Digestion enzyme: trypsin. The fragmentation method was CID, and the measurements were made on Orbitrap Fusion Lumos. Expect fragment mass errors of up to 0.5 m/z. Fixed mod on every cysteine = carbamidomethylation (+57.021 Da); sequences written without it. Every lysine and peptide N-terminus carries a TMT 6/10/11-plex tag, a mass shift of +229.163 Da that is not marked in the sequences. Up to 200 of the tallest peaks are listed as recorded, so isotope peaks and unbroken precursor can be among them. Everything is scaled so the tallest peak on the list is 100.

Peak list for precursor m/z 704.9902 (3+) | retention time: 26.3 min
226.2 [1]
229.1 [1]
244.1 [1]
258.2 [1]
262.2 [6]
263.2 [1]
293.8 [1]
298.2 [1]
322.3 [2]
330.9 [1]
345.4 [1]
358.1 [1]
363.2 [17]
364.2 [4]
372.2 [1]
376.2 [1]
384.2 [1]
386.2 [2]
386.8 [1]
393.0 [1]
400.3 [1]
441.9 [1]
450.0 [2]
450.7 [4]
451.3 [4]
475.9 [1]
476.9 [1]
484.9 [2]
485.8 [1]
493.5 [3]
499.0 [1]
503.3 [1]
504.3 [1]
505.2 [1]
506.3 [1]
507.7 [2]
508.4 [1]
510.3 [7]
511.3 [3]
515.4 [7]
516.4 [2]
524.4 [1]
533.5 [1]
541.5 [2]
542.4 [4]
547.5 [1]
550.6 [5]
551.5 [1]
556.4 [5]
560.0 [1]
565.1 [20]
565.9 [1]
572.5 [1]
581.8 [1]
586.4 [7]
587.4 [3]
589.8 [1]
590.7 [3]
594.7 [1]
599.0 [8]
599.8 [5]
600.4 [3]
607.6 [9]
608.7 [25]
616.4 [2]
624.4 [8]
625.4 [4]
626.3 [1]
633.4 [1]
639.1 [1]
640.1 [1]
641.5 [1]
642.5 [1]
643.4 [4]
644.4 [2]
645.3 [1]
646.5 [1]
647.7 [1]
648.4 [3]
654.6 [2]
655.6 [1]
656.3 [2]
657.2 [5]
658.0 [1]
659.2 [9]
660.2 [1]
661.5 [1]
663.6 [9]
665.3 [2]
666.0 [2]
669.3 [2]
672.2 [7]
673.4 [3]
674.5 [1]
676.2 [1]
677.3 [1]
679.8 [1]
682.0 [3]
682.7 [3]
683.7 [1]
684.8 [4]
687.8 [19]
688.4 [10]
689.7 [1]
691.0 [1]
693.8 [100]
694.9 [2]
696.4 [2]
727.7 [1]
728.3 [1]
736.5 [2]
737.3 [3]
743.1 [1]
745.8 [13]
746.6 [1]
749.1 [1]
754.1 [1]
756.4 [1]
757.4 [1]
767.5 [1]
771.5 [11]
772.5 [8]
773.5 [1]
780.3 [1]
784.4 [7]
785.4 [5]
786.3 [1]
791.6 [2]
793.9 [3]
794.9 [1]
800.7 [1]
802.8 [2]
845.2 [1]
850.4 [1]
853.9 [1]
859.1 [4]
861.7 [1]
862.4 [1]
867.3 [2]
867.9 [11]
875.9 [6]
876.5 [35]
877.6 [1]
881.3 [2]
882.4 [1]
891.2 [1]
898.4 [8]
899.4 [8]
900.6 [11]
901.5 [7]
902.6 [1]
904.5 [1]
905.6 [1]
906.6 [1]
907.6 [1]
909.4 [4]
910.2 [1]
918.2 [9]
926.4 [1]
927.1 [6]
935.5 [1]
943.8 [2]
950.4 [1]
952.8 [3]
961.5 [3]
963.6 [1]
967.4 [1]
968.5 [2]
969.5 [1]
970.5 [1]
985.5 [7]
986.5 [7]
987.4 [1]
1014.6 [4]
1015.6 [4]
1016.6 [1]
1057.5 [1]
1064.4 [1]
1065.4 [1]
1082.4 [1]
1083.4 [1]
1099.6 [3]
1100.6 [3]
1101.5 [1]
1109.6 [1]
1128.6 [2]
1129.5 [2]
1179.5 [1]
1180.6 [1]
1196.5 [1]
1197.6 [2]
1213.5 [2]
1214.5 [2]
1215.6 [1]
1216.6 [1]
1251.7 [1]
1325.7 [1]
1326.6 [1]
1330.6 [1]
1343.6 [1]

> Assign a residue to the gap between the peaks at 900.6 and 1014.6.
A difference of 114.0 is observed; it matches asparagine (N), residue mass 114.0.

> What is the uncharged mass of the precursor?
2111.949 Da, i.e. (m/z − 1.00728) × 3.

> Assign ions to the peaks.
262.2 y2, 363.2 y3, 364.2 y3 isotope, 510.3 y4, 511.3 y4 isotope, 515.4 b3, 516.4 b3 isotope, 565.1 b9^2, 586.4 b4, 587.4 b4 isotope, 607.6 y10^2, 608.7 b10^2, 624.4 y5, 643.4 b5, 644.4 b5 isotope, 745.8 b12^2, 771.5 b6, 784.4 y6, 898.4 y7, 900.6 b7, 901.5 b7 isotope, 985.5 y8, 1014.6 b8, 1099.6 y9, 1128.6 b9, 1129.5 b9 isotope

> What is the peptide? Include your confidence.
  GLDAGQENNSNCNFTSR - 99%

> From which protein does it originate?
Zinc finger and BTB domain-containing protein 44 (ZBTB44, Q8NCP5), residues 140 to 156.